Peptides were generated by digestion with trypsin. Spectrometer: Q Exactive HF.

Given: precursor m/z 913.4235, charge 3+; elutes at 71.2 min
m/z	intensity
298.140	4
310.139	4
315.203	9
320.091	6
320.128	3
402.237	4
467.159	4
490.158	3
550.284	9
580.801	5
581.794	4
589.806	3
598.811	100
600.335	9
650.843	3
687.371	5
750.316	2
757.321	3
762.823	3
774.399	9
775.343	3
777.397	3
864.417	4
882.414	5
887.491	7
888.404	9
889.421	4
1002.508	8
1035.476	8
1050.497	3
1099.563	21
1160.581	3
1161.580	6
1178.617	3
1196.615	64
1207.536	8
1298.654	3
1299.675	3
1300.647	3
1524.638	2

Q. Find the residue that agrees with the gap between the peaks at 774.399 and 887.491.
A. The two peaks differ by 113.092; this matches leucine or isoleucine (L/I), residue mass 113.084.

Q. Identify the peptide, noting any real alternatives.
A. LGVDQM(+15.99)DLFGDM(+15.99)STPPDLSSPTSPAK
Certainty: 99%

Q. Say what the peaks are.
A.
310.139: int PPD
315.203: y3
320.091: int GDM(+15.99)
402.237: y4
467.159: int FGDM(+15.99)
550.284: y11^2
589.806: y12-H2O^2
598.811: y12^2
600.335: y6
687.371: y7
757.321: b7-H2O
774.399: y8
887.491: y9
888.404: b8
1002.508: y10
1035.476: b9
1099.563: y11
1178.617: y12-H2O
1196.615: y12
1207.536: b11
1524.638: b14-H2O

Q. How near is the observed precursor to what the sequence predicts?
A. That is an error of +0.9 ppm, since the calculated m/z is 913.4227.

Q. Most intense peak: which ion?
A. The annotation at m/z 598.811 is y12^2, which stands for the last 12 residues (PPDLSSPTSPAK), charge 2+.

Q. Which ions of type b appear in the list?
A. b8, b9 and b11.

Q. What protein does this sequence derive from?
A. DAB adaptor protein 2 (DAB2, A0A3Q1LKF9), residues 206 to 231.